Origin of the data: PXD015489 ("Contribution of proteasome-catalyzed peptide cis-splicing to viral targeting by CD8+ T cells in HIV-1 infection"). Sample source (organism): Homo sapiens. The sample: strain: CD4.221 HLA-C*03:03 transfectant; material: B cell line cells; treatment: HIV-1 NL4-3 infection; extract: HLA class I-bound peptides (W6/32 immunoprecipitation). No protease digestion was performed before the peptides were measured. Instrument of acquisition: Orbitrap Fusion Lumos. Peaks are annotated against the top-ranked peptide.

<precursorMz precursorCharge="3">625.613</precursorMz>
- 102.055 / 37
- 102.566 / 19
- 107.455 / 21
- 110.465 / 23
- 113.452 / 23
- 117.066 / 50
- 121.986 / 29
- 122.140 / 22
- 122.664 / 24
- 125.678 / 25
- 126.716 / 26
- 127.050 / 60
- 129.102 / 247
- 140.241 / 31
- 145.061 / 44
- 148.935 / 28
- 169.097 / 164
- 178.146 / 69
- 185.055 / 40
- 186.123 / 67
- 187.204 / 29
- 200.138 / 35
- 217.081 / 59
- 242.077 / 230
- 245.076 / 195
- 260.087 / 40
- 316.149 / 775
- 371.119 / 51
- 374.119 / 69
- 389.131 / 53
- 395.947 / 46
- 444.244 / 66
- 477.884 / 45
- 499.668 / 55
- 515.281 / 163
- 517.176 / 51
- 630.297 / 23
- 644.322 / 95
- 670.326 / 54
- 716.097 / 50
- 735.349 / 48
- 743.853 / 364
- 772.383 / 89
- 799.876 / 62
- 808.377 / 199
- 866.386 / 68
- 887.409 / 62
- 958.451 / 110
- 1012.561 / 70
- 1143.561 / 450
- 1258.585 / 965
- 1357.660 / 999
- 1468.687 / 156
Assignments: 316.149 (y3 +PAE), 444.244 (y4 +K), 515.281 (y5 +A), 644.322 (y6 +E), 772.383 (y8 +GA), 887.409 (y9 +D), 958.451 (y10 +A), 1143.561 (y12 +GK), 1258.585 (y13 +D), 1357.660 (y14 +V), 743.853 (y15^2 +E), 808.377 (y16^2 +E), 145.061 (b2 +GS), 260.087 (b3 +D), 389.131 (b4 +E), 670.326 (y14-H2O^2), 1468.687 (y15-H2O), 127.050 (b2-H2O), 242.077 (b3-H2O), 371.119 (b4-H2O), 117.066 (a2), 169.097 (internal PA), 186.123 (internal GK), 200.138 (internal KA), 217.081 (internal DE-CO), 245.076 (internal DE), 374.119 (internal DEE), 102.055 (imm E)
What it could be:
1. GSDEEVDGKADGAEAKPAE [99%]
Protein match: Myosin-9 (MYH9, P35579) | Protein's organism: Homo sapiens | Neutral mass: 1873.817 Da | Order not fixed by the main ion series: G1-S2, G8-K9, G12-A13, P17-E19